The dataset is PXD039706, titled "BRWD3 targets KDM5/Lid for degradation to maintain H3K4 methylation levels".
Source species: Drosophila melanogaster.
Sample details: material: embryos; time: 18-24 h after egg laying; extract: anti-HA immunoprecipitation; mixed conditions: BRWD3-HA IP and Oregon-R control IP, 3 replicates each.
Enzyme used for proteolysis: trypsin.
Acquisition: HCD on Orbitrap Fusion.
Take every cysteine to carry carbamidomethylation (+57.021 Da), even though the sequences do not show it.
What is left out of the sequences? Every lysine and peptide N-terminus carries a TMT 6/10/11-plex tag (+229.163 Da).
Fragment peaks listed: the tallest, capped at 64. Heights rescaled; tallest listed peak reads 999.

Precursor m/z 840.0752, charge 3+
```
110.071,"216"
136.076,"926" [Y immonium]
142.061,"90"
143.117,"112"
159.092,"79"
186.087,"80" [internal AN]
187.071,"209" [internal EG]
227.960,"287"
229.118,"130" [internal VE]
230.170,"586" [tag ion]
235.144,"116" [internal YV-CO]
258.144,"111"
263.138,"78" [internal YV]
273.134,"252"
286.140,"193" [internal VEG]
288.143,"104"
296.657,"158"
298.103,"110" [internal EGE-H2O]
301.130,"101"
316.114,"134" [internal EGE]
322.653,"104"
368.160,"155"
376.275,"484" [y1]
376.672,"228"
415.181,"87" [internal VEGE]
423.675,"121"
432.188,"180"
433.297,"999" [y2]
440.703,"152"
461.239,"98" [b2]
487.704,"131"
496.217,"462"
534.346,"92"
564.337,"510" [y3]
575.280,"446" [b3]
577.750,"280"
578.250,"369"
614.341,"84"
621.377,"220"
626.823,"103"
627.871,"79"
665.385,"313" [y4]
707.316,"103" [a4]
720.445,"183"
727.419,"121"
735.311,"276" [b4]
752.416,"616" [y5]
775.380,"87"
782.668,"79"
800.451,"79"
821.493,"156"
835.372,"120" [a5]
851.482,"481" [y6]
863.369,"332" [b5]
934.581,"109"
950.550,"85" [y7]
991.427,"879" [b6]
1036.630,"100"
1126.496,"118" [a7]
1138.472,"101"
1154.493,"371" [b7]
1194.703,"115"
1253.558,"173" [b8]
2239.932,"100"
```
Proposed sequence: CANCQQYVEGEVVSTMGK (near certain, 99%)
Modifications: only the fixed ones | Theoretical neutral mass: 2517.2068 Da | Precursor mass error: -1.2 ppm | Matched intensity: 62% | Bonds covered: 14 of 17 | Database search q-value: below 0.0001 | Order taken from the database: C1-A2, E9-E11